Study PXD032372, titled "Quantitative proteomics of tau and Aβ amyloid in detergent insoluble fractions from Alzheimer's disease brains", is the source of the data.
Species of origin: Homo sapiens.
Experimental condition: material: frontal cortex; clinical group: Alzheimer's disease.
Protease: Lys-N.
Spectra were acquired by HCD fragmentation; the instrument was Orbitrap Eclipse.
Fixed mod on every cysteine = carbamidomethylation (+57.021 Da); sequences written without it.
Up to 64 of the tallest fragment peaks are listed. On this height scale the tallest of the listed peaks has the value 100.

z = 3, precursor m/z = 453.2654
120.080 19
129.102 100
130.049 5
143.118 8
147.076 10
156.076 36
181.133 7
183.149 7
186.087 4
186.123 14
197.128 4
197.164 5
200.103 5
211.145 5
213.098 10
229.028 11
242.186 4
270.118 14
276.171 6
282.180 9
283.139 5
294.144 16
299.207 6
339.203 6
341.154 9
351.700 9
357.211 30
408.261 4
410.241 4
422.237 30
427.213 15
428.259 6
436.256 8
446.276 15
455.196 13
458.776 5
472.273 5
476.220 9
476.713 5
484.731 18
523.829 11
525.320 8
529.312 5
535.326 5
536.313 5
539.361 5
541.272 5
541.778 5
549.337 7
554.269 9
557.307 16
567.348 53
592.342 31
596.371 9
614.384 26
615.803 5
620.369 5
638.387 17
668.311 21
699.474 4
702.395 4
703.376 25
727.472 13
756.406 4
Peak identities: 147.076 is y1 | 294.144 is y2 | 422.237 is y3 | 535.326 is y4 | 592.342 is y5 | 357.211 is b3 | 567.348 is b5 | 638.387 is b6 | 130.049 is y1-NH3 | 703.376 is y6-NH3 | 339.203 is b3-H2O | 436.256 is b4-H2O | 549.337 is b5-H2O | 620.369 is b6-H2O | 523.829 is b10-H2O(2+) | 282.180 is internal-PLA | 299.207 is internal-GIK | 410.241 is internal-PLAQ | 446.276 is internal-GIKF | 120.080 is imm. F
Candidates, best first:
1. KDLPLAQGIKFQ - 99%
Chemical formula: C63H104N16O17; Monoisotopic mass: 1356.7765 Da; Share of listed intensity explained: 39%; Taxon: Homo sapiens; Neutral mass: 1356.774 Da; Stretches of unproven order: K1-L3, P4-L5